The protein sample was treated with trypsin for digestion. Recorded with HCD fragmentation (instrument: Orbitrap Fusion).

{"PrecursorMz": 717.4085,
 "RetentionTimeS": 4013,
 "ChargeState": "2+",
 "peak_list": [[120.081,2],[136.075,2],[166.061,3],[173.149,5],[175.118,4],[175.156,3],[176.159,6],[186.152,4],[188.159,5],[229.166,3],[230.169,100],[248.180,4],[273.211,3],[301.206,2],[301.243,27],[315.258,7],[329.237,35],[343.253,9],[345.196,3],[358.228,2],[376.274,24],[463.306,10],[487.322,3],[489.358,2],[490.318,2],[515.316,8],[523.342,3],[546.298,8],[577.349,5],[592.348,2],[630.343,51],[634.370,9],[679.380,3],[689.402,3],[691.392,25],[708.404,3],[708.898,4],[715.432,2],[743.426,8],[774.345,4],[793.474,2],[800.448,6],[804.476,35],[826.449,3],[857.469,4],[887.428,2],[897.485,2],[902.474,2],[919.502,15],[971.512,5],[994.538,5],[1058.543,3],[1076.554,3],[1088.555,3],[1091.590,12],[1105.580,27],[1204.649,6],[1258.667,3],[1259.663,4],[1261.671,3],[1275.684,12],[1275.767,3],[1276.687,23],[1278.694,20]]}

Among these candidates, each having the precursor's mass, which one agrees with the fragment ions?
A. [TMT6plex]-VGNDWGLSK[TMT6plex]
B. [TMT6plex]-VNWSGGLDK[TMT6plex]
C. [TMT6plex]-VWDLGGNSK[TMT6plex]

Best fit: C
Ion types: b and y; matched: 6 for A, 4 for B and 16 for C.

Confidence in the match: high
Identified fragments:
230.169	whole tag
301.243	a1
329.237	b1
376.274	y1
463.306	y2
487.322	a2
515.316	b2
577.349	y3
630.343	b3
634.370	y4
691.392	y5
708.404	p-H2O++
708.898	p-NH3++
715.432	a4
743.426	b4
800.448	b5
804.476	y6
857.469	b6
902.474	y7-NH3
919.502	y7
971.512	b7
1058.543	b8
1088.555	y8-NH3
1105.580	y8